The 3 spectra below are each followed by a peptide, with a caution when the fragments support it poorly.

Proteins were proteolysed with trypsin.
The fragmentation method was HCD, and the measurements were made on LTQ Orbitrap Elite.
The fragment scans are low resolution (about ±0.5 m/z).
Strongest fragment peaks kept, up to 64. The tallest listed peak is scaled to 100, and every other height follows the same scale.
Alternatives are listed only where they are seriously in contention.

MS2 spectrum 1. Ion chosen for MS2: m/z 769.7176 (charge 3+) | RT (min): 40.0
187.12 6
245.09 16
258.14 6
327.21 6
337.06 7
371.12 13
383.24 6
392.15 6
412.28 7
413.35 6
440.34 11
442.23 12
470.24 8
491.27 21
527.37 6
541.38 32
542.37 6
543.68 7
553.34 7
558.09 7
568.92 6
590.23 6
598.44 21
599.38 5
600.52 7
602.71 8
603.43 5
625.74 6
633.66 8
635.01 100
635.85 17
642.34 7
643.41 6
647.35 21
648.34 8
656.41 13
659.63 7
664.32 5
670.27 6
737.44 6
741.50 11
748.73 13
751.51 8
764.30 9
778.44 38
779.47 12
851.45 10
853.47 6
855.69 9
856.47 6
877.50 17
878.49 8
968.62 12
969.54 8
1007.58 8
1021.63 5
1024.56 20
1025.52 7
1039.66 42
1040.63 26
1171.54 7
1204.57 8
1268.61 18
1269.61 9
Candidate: KVVISAPSADAPM[+15.9949]FVMGVNDDK, high
Elemental formula: C100H163N25O33S2
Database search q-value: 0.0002
Peaks accounted for: 245.09 (y2-NH3) | 327.21 (b3) | 440.34 (b4) | 491.27 (y4) | 527.37 (b5) | 568.92 (b12^2) | 590.23 (y5) | 598.44 (b6) | 599.38 (b6 isotope) | 633.66 (b13-H2O^2) | 635.01 (y11^2) | 642.34 (b13^2) | 647.35 (y6) | 648.34 (y6 isotope) | 670.27 (y12^2) | 778.44 (y7) | 779.47 (y7 isotope) | 853.47 (b9) | 855.69 (y16^2) | 877.50 (y8) | 878.49 (y8 isotope) | 968.62 (b10) | 969.54 (b10 isotope) | 1007.58 (y9-NH3) | 1021.63 (b11-H2O) | 1024.56 (y9) | 1025.52 (y9 isotope) | 1039.66 (b11) | 1171.54 (y10) | 1268.61 (y11) | 1269.61 (y11 isotope)

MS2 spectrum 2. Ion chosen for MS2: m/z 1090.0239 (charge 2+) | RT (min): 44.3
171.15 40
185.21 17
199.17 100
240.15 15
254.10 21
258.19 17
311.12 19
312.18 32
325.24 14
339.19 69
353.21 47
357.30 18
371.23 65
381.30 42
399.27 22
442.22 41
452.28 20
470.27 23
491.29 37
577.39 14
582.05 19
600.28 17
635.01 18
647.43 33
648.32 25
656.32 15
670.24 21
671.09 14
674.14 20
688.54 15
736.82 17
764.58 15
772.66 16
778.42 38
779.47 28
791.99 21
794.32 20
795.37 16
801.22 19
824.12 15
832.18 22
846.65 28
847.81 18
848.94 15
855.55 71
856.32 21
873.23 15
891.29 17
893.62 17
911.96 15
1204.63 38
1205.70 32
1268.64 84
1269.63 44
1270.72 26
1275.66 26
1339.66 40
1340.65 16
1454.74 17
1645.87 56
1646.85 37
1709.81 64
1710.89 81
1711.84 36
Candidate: VVISAPSADAPM[+15.9949]FVMGVNDDK, low; else VVISAPSADAPMFVM[+15.9949]GVNDDK, low
The site of the modification is ambiguous.
Peaks accounted for (first sequence): 171.15 (a2) | 199.17 (b2) | 312.18 (b3) | 381.30 (b4-H2O) | 399.27 (b4) | 452.28 (b5-H2O) | 470.27 (b5) | 491.29 (y4) | 577.39 (y10-H2O^2) | 635.01 (y11^2) | 647.43 (y6) | 778.42 (y7) | 846.65 (y16-H2O^2) | 855.55 (y16^2) | 891.29 (y17^2) | 893.62 (b10-H2O) | 1268.64 (y11) | 1269.63 (y11 isotope) | 1339.66 (y12) | 1340.65 (y12 isotope) | 1454.74 (y13) | 1709.81 (y16) | 1710.89 (y16 isotope)

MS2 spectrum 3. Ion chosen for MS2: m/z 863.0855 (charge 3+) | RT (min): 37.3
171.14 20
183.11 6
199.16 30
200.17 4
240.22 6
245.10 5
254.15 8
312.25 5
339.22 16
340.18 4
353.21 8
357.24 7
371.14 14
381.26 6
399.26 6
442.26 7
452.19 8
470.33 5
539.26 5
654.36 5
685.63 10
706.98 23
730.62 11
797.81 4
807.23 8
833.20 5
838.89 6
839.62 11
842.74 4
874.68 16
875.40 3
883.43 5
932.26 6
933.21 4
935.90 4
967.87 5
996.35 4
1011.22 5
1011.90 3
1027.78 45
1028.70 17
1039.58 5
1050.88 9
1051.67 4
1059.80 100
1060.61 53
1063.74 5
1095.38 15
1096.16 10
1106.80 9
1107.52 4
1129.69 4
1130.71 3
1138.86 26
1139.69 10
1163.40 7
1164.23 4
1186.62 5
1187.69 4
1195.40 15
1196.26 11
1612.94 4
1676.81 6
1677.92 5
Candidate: VVISAPSADAPM[+15.9949]FVM[+15.9949]GVNDDKYTK, high
Elemental formula: C113H179N27O38S2
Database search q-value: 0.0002
Peaks accounted for: 171.14 (a2) | 199.16 (b2) | 312.25 (b3) | 371.14 (a4) | 381.26 (b4-H2O) | 399.26 (b4) | 452.19 (b5-H2O) | 470.33 (b5) | 539.26 (y4) | 706.98 (y19^3) | 730.62 (y20^3) | 838.89 (y14^2) | 874.68 (y15^2) | 883.43 (y7) | 932.26 (y16^2) | 1011.22 (y18^2) | 1039.58 (y9) | 1050.88 (y19-H2O^2 or y19-NH3^2) | 1059.80 (y19^2) | 1095.38 (y20^2) | 1129.69 (y21-H2O^2) | 1138.86 (y21^2) | 1186.62 (y10) | 1187.69 (y10 isotope) | 1195.40 (y22^2) | 1676.81 (y14) | 1677.92 (y14 isotope)